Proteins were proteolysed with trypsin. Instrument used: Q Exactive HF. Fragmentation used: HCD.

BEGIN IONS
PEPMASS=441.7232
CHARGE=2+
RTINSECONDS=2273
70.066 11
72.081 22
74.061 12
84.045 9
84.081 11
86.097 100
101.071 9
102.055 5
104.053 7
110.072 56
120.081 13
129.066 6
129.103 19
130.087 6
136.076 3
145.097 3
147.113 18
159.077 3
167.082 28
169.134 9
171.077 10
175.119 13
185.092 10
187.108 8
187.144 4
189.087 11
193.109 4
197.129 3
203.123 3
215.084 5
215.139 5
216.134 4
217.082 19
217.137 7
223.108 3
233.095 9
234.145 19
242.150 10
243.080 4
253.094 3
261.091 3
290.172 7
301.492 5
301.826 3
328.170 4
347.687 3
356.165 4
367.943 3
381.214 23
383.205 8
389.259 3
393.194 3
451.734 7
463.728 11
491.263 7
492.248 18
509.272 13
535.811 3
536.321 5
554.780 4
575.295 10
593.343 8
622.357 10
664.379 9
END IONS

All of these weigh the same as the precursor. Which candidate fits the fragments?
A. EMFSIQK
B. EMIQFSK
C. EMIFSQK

B, peptide EMIQFSK.

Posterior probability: 99%
Peaks accounted for: y1 +K 147.113; y2 +S 234.145; y3 +F 381.214; y4 +Q 509.272; y5 +I 622.357; b2 +EM 261.091; y1-18 129.103; y1-17 130.087; y2-18 216.134; y4-18 491.263; y4-17 492.248; b2-18 243.080; b3-18 356.165; a1 102.055; a2 233.095; imm(E-18) 84.045; imm(K-17) 84.081; imm(L/I) 86.097; imm(Q) 101.071; imm(M) 104.053; imm(F) 120.081